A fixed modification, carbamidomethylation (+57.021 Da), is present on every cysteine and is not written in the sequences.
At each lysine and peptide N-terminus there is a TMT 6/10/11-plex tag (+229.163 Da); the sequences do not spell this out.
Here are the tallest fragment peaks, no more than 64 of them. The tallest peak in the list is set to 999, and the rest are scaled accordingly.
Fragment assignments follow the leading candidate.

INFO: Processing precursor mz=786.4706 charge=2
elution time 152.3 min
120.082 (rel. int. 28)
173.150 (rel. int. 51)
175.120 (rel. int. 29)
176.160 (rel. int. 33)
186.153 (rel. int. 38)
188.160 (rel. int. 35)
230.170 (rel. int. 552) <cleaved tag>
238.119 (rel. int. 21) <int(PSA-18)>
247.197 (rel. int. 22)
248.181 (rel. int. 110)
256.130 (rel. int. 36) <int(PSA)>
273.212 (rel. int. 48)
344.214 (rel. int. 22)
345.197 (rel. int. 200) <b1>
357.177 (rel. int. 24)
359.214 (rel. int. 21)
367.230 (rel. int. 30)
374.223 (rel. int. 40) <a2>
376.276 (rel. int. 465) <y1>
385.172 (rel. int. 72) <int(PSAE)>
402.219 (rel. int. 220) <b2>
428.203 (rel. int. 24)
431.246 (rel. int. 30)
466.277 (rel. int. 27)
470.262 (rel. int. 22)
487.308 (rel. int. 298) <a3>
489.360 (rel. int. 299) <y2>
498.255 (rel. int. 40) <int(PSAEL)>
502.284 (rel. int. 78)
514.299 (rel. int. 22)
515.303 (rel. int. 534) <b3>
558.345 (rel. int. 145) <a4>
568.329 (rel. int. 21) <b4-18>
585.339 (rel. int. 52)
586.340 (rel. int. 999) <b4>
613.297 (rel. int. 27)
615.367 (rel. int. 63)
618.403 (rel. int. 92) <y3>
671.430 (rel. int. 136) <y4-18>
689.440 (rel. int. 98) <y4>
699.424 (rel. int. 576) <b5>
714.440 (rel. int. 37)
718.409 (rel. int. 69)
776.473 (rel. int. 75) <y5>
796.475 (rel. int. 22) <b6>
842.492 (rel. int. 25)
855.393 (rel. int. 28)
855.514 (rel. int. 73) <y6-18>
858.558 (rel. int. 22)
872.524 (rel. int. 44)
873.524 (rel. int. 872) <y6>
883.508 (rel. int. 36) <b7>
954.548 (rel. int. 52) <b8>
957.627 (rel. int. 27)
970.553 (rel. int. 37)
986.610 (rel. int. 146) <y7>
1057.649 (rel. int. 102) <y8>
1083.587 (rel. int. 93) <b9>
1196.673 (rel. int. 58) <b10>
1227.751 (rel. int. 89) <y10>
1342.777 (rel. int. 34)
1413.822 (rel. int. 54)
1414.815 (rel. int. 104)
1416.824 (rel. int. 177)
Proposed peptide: DGLALPSAELK [99%]
Calculated mass: 1570.9336 Da
Mass error: -4.4 ppm
Matched intensity: 81%
Cleavages seen: 10 of 10
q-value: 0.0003
Species: Homo sapiens
Neutral mass: 1570.927 Da
Order not fixed by the main ion series: none

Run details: Source organism: Homo sapiens. Experimental condition: material: lung tissue; clinical group: never-smoker lung adenocarcinoma without EGFR or ALK alteration; extract: tryptic peptides, high-pH reversed-phase fraction, global proteome; fraction: 18. Digestion enzyme: trypsin. Acquisition details: instrument Q Exactive, fragmentation HCD.